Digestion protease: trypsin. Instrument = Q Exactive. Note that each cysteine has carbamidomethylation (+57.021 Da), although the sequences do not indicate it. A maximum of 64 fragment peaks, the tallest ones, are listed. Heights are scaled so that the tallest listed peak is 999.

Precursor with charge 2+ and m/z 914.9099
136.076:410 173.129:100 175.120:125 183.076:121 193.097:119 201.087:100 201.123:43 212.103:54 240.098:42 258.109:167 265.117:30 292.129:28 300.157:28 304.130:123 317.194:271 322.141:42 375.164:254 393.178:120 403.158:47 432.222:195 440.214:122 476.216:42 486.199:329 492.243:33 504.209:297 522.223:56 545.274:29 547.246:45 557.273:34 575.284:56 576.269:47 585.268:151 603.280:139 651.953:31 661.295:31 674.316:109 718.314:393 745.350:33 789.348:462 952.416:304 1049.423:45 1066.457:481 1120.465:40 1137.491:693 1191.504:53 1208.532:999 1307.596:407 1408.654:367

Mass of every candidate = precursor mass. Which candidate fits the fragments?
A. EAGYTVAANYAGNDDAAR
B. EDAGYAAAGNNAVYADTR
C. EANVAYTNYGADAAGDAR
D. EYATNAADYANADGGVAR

A fits best.

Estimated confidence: 0.99
Annotated peaks:
ion	m/z
immonium Y	136.076
internal-TV-CO	173.129
y1	175.120
b2-H2O	183.076
b2	201.087
internal-TV	201.123
b3-H2O	240.098
b3	258.109
internal-YT	265.117
internal-AGY	292.129
internal-GYT-H2O	304.130
y3	317.194
internal-GYT	322.141
internal-AGYT	393.178
b4-H2O	403.158
y4	432.222
b5-H2O	504.209
b5	522.223
y5	547.246
b6-H2O	603.280
y6	661.295
b7-H2O	674.316
y7	718.314
b8-H2O	745.350
y8	789.348
y9	952.416
y10-NH3	1049.423
y10	1066.457
y11-NH3	1120.465
y11	1137.491
y12-NH3	1191.504
y12	1208.532
y13	1307.596
y14	1408.654